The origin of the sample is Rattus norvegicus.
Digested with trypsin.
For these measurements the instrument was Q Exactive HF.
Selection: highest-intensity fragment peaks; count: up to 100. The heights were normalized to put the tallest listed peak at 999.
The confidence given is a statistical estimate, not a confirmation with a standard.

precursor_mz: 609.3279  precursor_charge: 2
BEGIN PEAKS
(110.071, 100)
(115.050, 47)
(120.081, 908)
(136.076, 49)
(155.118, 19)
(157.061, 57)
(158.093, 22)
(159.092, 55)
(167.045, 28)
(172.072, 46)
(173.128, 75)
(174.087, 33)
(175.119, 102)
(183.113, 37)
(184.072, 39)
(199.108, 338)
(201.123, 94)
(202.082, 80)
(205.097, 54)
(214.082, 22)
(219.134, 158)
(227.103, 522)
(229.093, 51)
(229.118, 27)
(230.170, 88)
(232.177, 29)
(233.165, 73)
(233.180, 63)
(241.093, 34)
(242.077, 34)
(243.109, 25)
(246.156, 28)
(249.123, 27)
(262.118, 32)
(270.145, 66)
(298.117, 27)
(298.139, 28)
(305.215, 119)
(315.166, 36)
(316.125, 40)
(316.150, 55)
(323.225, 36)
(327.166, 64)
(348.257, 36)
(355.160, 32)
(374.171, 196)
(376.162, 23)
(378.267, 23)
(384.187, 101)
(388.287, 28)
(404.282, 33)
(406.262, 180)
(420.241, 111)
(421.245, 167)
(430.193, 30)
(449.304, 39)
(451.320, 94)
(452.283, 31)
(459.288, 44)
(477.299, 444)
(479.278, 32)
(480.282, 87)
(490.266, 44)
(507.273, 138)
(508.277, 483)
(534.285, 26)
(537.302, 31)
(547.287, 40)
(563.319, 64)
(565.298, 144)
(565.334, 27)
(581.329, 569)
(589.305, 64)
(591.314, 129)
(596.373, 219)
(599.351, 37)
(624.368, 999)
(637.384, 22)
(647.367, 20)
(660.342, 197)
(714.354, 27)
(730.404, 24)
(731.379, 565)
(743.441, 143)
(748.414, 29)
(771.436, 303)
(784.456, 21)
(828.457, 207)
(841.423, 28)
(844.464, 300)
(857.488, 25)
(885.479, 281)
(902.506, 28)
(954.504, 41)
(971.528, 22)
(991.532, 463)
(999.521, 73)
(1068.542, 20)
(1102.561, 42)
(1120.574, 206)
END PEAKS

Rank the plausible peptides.
  [TMTpro]-TAFFGGNSL, 0.99

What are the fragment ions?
[(120.08, "F immonium"), (201.12, "y2-H2O"), (219.13, "y2"), (229.09, "internal GGN"), (262.12, "internal FGG"), (305.22, "intact tag"), (315.17, "y3-H2O"), (316.13, "internal GGNS"), (316.15, "y3-NH3"), (376.16, "internal FGGN"), (378.27, "a1"), (406.26, "b1"), (430.19, "y5-NH3"), (449.30, "a2"), (459.29, "b2-H2O"), (477.30, "b2"), (596.37, "a3"), (624.37, "b3"), (743.44, "a4"), (771.44, "b4"), (828.46, "b5"), (857.49, "a6"), (885.48, "b6"), (971.53, "a7"), (999.52, "b7"), (1068.54, "b8-H2O")]

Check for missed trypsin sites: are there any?
No, none.

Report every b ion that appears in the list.
b1, b2, b3, b4, b5, b6 and b7.